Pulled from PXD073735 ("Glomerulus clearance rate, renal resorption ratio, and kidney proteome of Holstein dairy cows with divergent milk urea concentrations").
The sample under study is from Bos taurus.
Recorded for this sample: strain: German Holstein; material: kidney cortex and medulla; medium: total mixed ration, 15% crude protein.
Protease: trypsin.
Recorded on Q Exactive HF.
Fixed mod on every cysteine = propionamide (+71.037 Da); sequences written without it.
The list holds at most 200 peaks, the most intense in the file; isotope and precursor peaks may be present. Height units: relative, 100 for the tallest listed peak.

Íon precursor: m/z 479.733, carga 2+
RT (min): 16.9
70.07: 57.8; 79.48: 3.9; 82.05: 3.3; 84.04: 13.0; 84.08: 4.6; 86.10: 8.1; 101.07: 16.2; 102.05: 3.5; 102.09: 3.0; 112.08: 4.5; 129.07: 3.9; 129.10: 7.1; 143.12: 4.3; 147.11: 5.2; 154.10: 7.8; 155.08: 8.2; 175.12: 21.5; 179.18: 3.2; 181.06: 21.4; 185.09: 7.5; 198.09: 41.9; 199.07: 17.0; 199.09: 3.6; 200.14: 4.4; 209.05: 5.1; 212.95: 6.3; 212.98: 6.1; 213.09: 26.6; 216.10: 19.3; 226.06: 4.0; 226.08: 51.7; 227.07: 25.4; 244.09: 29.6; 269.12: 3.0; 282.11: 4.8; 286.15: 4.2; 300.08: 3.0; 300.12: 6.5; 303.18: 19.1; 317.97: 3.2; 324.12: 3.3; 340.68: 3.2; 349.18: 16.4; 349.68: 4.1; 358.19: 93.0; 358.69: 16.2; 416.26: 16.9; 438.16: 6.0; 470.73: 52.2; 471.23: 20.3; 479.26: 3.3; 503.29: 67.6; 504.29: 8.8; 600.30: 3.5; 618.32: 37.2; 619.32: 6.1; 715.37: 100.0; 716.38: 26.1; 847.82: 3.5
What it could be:
  QDPDSLQR	firm
Modified residues: none
Calculated mass: 957.4516 Da
Matched intensity: 80%
Bond coverage: 6 of 7
Protein match: Farnesyl pyrophosphate synthase (FDPS, Q8WMY2)
Organism: Bos taurus
Stretches of unproven order: Q1-D2
Ion assignments:
70.07: imm. P
84.04: imm. Q-NH3
86.10: imm. L/I
101.07: a1
175.12: y1
185.09: int(DP-CO)
213.09: int(DP)
216.10: a2
226.08: b2-H2O
227.07: b2-NH3
244.09: b2
286.15: y2-NH3
300.12: int(PDS)
303.18: y2
324.12: b3-NH3
349.18: y6-H2O++
349.68: y6-H2O++ isotope
358.19: y6++
358.69: y6++ isotope
416.26: y3
438.16: b4-H2O
470.73: p-H2O++
471.23: p-H2O++ isotope
503.29: y4
504.29: y4 isotope
600.30: y5-H2O
618.32: y5
619.32: y5 isotope
715.37: y6
716.38: y6 isotope